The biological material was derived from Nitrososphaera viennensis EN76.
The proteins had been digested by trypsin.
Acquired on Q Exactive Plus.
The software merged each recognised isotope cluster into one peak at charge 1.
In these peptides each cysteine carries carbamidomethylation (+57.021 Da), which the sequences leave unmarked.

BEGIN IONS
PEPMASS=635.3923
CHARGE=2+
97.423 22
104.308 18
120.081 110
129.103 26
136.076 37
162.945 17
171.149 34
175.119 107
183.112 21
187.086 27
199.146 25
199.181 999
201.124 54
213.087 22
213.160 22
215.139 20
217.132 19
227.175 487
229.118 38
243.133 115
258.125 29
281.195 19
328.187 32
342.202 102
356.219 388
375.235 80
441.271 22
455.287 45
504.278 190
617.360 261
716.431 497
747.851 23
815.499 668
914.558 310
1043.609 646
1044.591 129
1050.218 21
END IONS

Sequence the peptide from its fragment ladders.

Precursor at m/z 635.3923 and 2+, hence neutral mass 1268.770 Da.

For the y series, read from the C-terminus and start from water plus a proton (19.018):
y1 175.119: +156.101 = R
y3 375.235: +200.116 = a gap (could be L/I + S, or T + V, in either order)
y4 504.278: +129.043 = E
y5 617.360: +113.082 = L/I
y6 716.431: +99.071 = V
y7 815.499: +99.068 = V
y9 1043.609: +228.110 = a gap (could be D + L/I, or E + V, or M + P, in either order)
MH+ minus the last y ion: 226.17 = maybe L/I + L/I

With a proton (1.007) as the starting point, the b ladder from the N-terminus reads:
b2 227.175: +226.168 = maybe L/I + L/I
b3 356.219: +129.044 = E
b4 455.287: +99.068 = V

So far the sequence reads [gap 226.168]EVVVLE[gap 200.116]R, with masses in place of the unread parts. L is written for L/I.

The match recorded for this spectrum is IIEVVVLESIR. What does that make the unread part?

II accounts for the 226.168 gap (calc. 226.168).
SI accounts for the 200.116 gap (calc. 200.116).
Peptide mass: 1268.770 Da (calculated).

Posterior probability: 99%
Peaks accounted for:
* 171.149 = internal VV-CO
* 175.119 = y1
* 183.112 = internal SI-H2O
* 199.146 = internal VV
* 199.181 = a2
* 201.124 = internal SI
* 213.160 = internal VL
* 215.139 = internal IE-CO
* 227.175 = b2
* 229.118 = internal EV
* 243.133 = internal IE
* 328.187 = internal EVV
* 342.202 = internal IEV
* 356.219 = b3
* 375.235 = y3
* 441.271 = internal IEVV
* 455.287 = b4
* 504.278 = y4
* 617.360 = y5
* 716.431 = y6
* 815.499 = y7
* 1043.609 = y9